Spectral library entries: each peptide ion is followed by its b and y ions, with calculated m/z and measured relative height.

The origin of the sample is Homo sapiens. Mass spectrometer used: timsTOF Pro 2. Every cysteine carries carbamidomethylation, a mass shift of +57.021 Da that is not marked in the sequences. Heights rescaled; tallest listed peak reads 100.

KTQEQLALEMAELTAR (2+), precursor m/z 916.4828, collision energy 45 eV
347.204	30	y3
358.208	63	b3
460.288	64	y4
487.251	19	b4
589.330	34	y5
615.310	100	b5
660.367	99	y6
728.394	34	b6
791.408	63	y7
799.431	26	b7
912.515	52	b8
920.451	78	y8
1033.535	65	y9
1041.557	27	b9
1104.572	74	y10
1172.598	18	b10
1217.656	35	y11
1345.714	11	y12
1474.757	7	y13
1485.762	10	b13
1586.809	21	b14
1602.816	13	y14

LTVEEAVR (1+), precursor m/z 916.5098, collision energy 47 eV
443.250	71	b4
474.267	100	y4
603.310	71	y5
643.330	72	b6
742.398	67	b7
803.426	51	y7

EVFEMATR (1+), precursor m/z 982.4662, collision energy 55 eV
376.187	75	b3
478.244	84	y4
505.229	100	b4
636.270	88	b5
754.355	81	y6

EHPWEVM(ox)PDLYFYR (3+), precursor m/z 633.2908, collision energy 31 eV
338.182	85	y2
463.197	100	b7^2+
485.251	74	y3
487.243	85	y7^2+
550.241	41	b4
610.294	45	y9^2+
648.314	47	y4
679.283	77	b5
761.398	35	y5
778.352	53	b6
816.382	45	y12^2+
876.425	30	y6
925.387	63	b7
973.478	46	y7